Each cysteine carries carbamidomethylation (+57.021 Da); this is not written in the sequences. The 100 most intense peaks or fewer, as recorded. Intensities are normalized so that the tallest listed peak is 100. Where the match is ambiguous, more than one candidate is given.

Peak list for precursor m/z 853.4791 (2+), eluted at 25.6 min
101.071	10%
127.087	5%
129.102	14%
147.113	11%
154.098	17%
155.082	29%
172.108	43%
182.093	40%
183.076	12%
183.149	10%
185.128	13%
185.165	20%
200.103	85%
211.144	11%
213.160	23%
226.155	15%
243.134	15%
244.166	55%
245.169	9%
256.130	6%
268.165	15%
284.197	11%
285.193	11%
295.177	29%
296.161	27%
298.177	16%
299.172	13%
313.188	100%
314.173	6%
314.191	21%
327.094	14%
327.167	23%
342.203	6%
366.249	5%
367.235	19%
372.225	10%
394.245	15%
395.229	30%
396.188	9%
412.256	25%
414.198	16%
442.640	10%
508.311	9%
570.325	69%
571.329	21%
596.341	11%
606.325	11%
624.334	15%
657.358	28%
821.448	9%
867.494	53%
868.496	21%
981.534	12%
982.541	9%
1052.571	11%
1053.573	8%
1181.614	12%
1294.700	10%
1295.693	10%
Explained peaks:
- y1 +K, 147.113
- y2 +P, 244.166
- y4 +GA, 372.225
- y6 +PT, 570.325
- y7 +S, 657.358
- y9 +PL, 867.494
- y10 +N, 981.534
- y11 +A, 1052.571
- y12 +E, 1181.614
- y13 +L, 1294.700
- b2 +QA, 200.103
- b3 +I, 313.188
- b4 +V, 412.256
- y1-H2O, 129.102
- y2-H2O, 226.155
- y3-NH3, 298.177
- b2-H2O, 182.093
- b2-NH3, 183.076
- b3-H2O, 295.177
- b3-NH3, 296.161
- b4-H2O, 394.245
- b4-NH3, 395.229
- b5-NH3, 508.311
- b8-H2O, 821.448
- a1, 101.071
- a2, 172.108
- a3, 285.193
- internal PL-CO, 183.149
- internal AI, 185.128
- internal IV-CO, 185.165
- internal PL, 211.144
- internal IV, 213.160
- internal LE, 243.134
- internal PTG, 256.130
- internal AIV, 284.197
- internal LEA, 314.173
- internal PTGA, 327.167
- internal VLE, 342.203
- y2 iso1, 245.169
- b3 iso1, 314.191
- y6 iso1, 571.329
- y9 iso1, 868.496
- y10 iso1, 982.541
- y11 iso1, 1053.573
- y13 iso1, 1295.693
Interpretation: QAIVLEANPLSPTGAPK
Posterior probability: 0.99
Monoisotopic mass: 1704.9410 Da | Share of listed intensity explained: 84% | Order not fixed by the main ion series: Q1-A2, P9-L10, P12-T13, G14-A15

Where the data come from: The proteins were cleaved with trypsin. Note that the instrument was Q Exactive.